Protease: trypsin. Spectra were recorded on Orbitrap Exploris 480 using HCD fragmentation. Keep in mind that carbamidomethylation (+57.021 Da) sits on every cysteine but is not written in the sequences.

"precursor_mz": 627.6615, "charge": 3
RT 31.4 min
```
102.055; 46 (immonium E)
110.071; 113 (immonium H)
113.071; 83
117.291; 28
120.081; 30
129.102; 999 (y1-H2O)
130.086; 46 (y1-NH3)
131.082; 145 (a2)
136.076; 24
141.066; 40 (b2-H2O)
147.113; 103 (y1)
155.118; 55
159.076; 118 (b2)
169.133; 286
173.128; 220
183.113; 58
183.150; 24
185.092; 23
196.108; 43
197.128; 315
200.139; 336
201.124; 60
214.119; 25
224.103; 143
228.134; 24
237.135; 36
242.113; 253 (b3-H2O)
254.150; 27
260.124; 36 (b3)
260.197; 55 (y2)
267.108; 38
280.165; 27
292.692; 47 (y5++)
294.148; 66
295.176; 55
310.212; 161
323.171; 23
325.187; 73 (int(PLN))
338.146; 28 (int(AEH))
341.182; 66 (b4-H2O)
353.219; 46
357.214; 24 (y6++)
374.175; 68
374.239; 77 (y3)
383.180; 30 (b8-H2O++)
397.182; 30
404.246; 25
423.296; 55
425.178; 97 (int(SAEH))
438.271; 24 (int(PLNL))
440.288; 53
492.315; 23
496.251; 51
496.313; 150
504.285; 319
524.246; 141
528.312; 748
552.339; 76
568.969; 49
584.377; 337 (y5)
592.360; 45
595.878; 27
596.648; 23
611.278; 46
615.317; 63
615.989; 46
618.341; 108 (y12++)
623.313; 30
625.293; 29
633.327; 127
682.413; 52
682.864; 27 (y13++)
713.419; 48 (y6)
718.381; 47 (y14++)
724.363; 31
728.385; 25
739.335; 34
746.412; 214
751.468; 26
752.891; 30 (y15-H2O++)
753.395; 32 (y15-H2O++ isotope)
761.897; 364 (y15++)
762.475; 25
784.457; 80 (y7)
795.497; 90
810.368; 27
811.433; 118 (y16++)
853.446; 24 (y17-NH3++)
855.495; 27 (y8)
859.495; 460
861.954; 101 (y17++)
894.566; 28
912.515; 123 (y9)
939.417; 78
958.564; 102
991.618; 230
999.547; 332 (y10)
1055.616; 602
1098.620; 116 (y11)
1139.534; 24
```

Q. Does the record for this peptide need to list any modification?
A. No modification to report.

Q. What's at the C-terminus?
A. K, that is, lysine.

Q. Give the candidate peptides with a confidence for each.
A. GTTVSAEHVSGAAEPLNLK (near certain)
Likely also present: AKPVLLEPIM(+15.99)K (2+), giving 200.139 -> b2 | 294.148 -> y2 | 504.285 -> y4 | 633.327 -> y5 | 746.412 -> y6 | 751.468 -> b7 | 859.495 -> y7 | 958.564 -> y8 | 1055.616 -> y9